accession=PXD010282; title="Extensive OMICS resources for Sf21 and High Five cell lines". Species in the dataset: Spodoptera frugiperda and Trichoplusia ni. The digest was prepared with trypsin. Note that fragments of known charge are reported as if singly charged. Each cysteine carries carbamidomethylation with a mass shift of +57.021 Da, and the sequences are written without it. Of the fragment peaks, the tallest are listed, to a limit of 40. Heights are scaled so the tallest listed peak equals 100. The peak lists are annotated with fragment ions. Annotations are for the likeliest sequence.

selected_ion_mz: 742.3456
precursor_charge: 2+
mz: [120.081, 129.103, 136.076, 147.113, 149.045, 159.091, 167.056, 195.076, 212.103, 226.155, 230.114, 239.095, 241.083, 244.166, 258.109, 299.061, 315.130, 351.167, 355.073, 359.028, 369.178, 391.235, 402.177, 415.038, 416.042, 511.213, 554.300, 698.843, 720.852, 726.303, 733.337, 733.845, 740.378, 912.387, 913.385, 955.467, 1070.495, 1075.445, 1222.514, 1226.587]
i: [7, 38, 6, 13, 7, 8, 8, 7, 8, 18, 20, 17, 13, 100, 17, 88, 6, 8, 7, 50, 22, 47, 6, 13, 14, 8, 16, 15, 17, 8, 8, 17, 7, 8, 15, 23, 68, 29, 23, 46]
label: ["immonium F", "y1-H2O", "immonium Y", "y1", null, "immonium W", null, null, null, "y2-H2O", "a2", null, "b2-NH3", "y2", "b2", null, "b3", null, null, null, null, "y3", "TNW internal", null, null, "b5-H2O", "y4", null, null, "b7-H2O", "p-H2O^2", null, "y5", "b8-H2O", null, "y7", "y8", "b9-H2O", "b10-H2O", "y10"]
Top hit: QEGVDTNWYFPK
Assignment confidence: firm, 99%
PTMs: none
Elemental formula: C69H94N16O21
Bond coverage: 9 of 11
Protein: gamma-glutamylcyclotransferase (LOC113501843, A0A7E5WEU5)
Organism: Trichoplusia ni
Precursor neutral mass: 1482.677 Da